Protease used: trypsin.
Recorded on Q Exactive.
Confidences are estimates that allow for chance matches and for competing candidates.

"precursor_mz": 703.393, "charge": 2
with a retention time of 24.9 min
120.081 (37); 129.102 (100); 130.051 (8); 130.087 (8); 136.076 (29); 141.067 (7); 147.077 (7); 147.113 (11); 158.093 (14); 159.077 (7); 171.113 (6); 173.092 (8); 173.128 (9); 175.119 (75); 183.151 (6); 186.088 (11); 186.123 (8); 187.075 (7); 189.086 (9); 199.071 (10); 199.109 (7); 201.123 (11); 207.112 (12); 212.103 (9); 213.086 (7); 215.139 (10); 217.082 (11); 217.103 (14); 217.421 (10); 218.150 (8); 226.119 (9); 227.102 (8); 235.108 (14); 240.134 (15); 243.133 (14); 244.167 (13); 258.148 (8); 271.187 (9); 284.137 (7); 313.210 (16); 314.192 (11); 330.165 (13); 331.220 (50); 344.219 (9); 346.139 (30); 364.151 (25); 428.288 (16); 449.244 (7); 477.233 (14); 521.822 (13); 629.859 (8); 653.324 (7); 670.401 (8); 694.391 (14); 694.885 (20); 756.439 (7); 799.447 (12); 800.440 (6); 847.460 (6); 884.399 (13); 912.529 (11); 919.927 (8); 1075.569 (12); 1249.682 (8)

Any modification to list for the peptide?
No, none to report.

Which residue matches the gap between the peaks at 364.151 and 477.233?
The peaks are 113.082 apart, matching leucine or isoleucine (L/I) with residue mass 113.084.

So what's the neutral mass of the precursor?
The calculation (m/z − 1.00728) × 2 returns 1404.771 Da.

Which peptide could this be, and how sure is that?
FSELLEKIDRR
Probability: 99%

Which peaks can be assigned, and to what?
- 120.081: immonium F
- 158.093: y1-NH3
- 175.119: y1
- 189.086: int SE-CO
- 199.071: int SE-H2O
- 207.112: a2
- 215.139: int EL-CO
- 217.082: int SE
- 235.108: b2
- 240.134: int EK-H2O
- 243.133: int EL
- 258.148: int EK
- 313.210: y2-H2O
- 314.192: y2-NH3
- 330.165: int SEL
- 331.220: y2
- 344.219: y5^2
- 346.139: b3-H2O
- 364.151: b3
- 477.233: b4
- 521.822: y8^2
- 629.859: y10^2
- 670.401: y5-NH3
- 694.391: p-H2O^2
- 694.885: p-NH3^2
- 799.447: y6-NH3
- 847.460: b7
- 912.529: y7-NH3
- 1075.569: b9

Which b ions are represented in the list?
b2, b3, b4, b7 and b9.